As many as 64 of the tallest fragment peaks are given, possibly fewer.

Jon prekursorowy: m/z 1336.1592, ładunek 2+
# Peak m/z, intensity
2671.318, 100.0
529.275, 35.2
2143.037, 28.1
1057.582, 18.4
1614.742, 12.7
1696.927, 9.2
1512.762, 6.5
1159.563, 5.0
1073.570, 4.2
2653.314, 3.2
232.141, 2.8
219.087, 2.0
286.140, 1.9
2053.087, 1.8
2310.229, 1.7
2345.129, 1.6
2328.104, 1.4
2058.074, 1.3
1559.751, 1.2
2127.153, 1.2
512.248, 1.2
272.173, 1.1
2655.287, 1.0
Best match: VNLPPAPRPDGPWDLSEVSDPAEGR
ID confidence: toss-up, 60%
Measured neutral mass: 2670.304 Da
Matched peaks:
mz,ion
232.14,y2
512.25,y5-17
529.28,y5
1057.58,b10
1159.56,y11
1512.76,b14
1614.74,y15
2143.04,b20
2328.10,y22-17
2345.13,y22
2671.32,p

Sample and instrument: Organism of origin: Streptomyces rimosus subsp. rimosus. Experimental condition: material: cells. The proteins underwent trypsin digestion. Tandem mass spectra were obtained on Q Exactive HF. The software merged each recognised isotope cluster into one peak at charge 1.